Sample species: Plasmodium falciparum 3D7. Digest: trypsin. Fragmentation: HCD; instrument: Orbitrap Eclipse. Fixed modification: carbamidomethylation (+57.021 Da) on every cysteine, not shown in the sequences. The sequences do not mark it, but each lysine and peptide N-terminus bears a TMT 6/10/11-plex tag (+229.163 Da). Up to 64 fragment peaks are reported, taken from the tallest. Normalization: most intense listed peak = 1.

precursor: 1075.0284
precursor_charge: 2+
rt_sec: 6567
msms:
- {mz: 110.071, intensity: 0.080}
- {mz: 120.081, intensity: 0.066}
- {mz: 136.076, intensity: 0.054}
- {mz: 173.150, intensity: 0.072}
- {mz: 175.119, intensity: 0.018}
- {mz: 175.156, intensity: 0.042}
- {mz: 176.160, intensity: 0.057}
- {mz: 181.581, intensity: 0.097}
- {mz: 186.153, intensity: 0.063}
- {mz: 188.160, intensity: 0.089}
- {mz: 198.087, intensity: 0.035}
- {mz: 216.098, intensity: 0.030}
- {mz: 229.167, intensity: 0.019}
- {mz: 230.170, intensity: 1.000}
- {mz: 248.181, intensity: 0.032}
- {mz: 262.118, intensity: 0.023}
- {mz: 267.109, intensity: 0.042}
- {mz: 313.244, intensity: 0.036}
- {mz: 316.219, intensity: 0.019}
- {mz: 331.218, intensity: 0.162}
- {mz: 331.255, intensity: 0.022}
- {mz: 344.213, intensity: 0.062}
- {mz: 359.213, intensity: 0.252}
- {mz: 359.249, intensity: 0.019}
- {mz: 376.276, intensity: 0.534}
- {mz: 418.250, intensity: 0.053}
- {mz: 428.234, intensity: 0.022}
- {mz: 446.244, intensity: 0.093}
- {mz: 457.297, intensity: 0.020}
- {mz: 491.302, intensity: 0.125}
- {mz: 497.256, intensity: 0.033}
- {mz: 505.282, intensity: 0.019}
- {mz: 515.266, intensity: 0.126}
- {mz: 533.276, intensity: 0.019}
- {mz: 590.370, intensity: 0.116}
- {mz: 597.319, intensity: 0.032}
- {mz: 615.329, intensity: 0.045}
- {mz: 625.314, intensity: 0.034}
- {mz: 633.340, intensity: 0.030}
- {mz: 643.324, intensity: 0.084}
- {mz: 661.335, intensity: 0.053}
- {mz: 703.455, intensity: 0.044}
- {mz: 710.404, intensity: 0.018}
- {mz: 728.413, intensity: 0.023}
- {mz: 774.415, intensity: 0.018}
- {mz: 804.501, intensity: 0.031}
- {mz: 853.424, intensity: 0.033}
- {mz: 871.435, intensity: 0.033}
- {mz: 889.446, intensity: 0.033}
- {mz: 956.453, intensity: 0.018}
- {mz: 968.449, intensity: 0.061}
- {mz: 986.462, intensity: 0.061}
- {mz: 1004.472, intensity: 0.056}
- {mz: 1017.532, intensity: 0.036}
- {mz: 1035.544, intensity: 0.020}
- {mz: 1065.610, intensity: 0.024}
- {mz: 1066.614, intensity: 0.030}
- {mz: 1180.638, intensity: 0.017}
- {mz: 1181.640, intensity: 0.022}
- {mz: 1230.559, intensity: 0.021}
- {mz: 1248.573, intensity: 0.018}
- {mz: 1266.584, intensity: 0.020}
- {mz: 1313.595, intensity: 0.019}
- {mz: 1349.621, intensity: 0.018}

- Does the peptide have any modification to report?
  Yes: phosphorylation on T10.

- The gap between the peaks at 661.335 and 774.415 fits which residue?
  The distance between the peaks is 113.080, which fits the residue mass of leucine or isoleucine (L/I), 113.084.

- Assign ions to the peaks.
  m/z 376.276: y1
m/z 491.302: y2
m/z 590.370: y3
m/z 703.455: y4
m/z 359.213: b1
m/z 446.244: b2
m/z 533.276: b3
m/z 661.335: b4
m/z 774.415: b5
m/z 889.446: b6
m/z 1004.472: b7
m/z 359.249: y1-NH3
m/z 428.234: b2-H2O
m/z 515.266: b3-H2O
m/z 643.324: b4-H2O
m/z 871.435: b6-H2O
m/z 986.462: b7-H2O
m/z 331.218: a1
m/z 418.250: a2
m/z 505.282: a3
m/z 633.340: a4
m/z 198.087: int SQ-H2O
m/z 216.098: int SQ
m/z 262.118: int FN
m/z 120.081: Imm-F
m/z 230.170: cleaved tag

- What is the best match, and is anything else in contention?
  ESSQIDDFNT(+79.97)IVDK
Confidence: fairly high
Other contenders: -

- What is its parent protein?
  Putative rRNA methyltransferase (PF3D7_1354300, Q8IDF8), residues 403 to 416.

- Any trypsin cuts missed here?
  None present.

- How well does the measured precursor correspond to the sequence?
  The m/z should be 1075.0269 in theory, so the error is +1.4 ppm.